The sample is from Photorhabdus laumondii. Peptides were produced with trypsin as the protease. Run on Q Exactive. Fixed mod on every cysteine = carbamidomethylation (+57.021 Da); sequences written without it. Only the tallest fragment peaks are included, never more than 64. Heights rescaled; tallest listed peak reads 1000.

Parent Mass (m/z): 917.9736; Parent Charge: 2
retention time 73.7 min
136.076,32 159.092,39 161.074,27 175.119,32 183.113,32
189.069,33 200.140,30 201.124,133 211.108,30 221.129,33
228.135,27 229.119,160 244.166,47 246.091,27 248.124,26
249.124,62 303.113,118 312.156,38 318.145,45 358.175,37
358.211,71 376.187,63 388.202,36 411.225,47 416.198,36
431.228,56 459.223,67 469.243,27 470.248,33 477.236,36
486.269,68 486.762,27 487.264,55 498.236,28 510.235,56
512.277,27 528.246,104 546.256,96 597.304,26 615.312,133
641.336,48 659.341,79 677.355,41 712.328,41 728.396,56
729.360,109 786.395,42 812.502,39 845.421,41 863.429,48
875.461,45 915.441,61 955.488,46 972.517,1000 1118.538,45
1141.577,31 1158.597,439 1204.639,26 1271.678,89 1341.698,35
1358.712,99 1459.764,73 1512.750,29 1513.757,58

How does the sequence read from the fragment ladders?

At charge 2+, a precursor m/z of 917.9736 gives a neutral mass of 1833.933 Da.

y ions in order from the C-terminus, measured from water plus a proton (19.018):
y2 244.166: +225.148 = a gap consistent with K + P
y3 358.211: +114.045 = N
y4 486.269: +128.058 = Q
y5 615.312: +129.043 = E
y6 728.396: +113.084 = L/I
y7 875.461: +147.065 = F
y8 972.517: +97.056 = P
y9 1158.597: +186.080 = W
y10 1271.678: +113.081 = L/I
y11 1358.712: +87.034 = S
y12 1459.764: +101.052 = T
Subtracting the last y ion from MH+: 375.18 = an unresolved gap

b-ion series, N-terminus onward, starting at 1.007 (a proton):
b2 229.119: +228.112 = a gap consistent with D + L/I, or E + V, or M + P
b3 376.187: +147.068 = F
b4 477.236: +101.049 = T
b6 677.355: +200.119 = a gap consistent with L/I + S, or T + V
b7 863.429: +186.074 = W

Putting the steps together: [228.112]FTSLWPFLEQN[225.148]. This is not a full sequence. Leu and Ile weigh the same, so both are written L.

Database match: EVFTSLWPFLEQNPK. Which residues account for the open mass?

EV accounts for the 228.112 gap (calc. 228.111).
PK accounts for the 225.148 gap (calc. 225.148).
The peptide's calculated mass is 1833.930 Da.

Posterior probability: 0.99
Fragment annotation: 159.092: imm(W) | 201.124: a2 | 211.108: b2-18 | 221.129: internal FT-28 | 229.119: b2 | 244.166: y2 | 249.124: internal FT | 358.175: b3-18 | 358.211: y3 | 376.187: b3 | 459.223: b4-18 | 469.243: y4-17 | 477.236: b4 | 486.269: y4 | 486.762: y8^2+ | 546.256: b5-18 | 597.304: y5-18 | 615.312: y5 | 659.341: b6-18 | 677.355: b6 | 728.396: y6 | 729.360: internal PFLEQN | 845.421: b7-18 | 863.429: b7 | 875.461: y7 | 955.488: y8-17 | 972.517: y8 | 1141.577: y9-17 | 1158.597: y9 | 1271.678: y10 | 1341.698: y11-17 | 1358.712: y11 | 1459.764: y12